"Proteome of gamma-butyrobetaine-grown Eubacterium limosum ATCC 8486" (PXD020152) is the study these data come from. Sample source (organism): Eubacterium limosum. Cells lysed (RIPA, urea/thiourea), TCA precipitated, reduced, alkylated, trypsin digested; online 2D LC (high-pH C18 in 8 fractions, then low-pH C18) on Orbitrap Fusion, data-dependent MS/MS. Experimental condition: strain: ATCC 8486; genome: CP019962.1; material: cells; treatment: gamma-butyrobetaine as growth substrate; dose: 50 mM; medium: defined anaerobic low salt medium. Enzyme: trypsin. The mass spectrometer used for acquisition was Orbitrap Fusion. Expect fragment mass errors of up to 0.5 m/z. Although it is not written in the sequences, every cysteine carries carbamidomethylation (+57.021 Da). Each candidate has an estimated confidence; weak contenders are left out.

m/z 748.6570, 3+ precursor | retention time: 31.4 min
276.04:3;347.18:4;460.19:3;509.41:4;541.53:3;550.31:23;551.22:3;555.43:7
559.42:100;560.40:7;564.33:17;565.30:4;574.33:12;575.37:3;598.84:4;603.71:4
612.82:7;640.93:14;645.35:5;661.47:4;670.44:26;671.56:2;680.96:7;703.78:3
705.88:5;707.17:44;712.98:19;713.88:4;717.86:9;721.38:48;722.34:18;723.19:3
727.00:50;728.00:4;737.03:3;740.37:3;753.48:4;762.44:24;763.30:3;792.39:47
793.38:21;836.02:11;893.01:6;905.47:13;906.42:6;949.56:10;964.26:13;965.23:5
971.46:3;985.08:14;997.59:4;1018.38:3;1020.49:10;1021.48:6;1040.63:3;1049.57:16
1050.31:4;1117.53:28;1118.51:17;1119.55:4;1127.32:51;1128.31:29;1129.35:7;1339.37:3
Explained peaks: y2 at 276.04, y3 at 347.18, y4 at 460.19, y5 at 574.33, y6 at 721.38, y7 at 792.39, y8 at 905.47, y9 at 1020.49, y10 at 1117.53, y10(2+) at 559.42, y11(2+) at 640.93, y17(2+) at 997.59, b8 at 964.26, b9 at 1127.32, b9(2+) at 564.33, b10(2+) at 612.82, b11 at 1339.37, b11(2+) at 670.44, b12(2+) at 727.00, b13(2+) at 762.44, b15(2+) at 893.01, b16(2+) at 949.56, b17(2+) at 985.08, b18(2+) at 1049.57, y10-H2O(2+) at 550.31, b12-H2O(2+) at 717.86, y14(2+) or b14(2+) at 836.02, y5 iso1 at 575.37, y6 iso1 at 722.34, y7 iso1 at 793.38, y8 iso1 at 906.42, b8 iso1 at 965.23, y9 iso1 at 1021.48, y10 iso1 at 1118.51, b9 iso1 at 1128.31
Candidate: YSADHDCDYPDIAFNLAEK
Probability: 0.99
Chemical formula: C98H138N24O35S; Calculated monoisotopic mass: 2242.9477 Da; Precursor error: +0.6 ppm; Share of listed intensity explained: 80%; Cleavages seen: 12 of 18; Taxon: Eubacterium limosum; Precursor neutral mass: 2242.949 Da